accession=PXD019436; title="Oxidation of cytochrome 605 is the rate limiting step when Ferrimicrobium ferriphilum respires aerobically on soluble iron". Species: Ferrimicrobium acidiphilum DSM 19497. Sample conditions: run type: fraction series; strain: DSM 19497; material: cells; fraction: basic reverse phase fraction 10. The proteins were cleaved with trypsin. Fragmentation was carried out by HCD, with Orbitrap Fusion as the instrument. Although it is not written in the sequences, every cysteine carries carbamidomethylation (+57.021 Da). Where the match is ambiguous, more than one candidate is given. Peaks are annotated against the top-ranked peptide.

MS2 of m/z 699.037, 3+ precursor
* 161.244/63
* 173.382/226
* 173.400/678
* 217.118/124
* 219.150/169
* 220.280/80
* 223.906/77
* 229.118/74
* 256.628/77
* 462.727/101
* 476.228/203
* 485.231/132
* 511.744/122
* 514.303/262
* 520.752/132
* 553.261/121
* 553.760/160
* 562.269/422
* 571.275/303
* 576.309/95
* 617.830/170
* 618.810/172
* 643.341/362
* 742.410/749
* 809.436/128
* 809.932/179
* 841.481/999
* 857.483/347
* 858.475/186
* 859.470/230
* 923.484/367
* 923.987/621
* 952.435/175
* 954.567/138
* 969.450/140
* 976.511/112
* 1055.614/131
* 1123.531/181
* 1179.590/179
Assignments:
- 229.12: int(VE)
- 476.23: b10-H2O++
- 485.23: b10++
- 511.74: b11-H2O++
- 514.30: y4+
- 520.75: b11++
- 562.27: b12-H2O++
- 571.28: b12++
- 618.81: b13-H2O++
- 643.34: y5+
- 742.41: y6+
- 841.48: y7+
- 952.44: b10-NH3+
- 954.57: y8+
- 969.45: b10+
- 1055.61: y9+
- 1123.53: b12-H2O+
Top candidate: QTGGHGQFGVATIVVEPLER
Estimated confidence: 90%
Bond coverage: 7 of 19; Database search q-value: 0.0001; Measured neutral mass: 2094.089 Da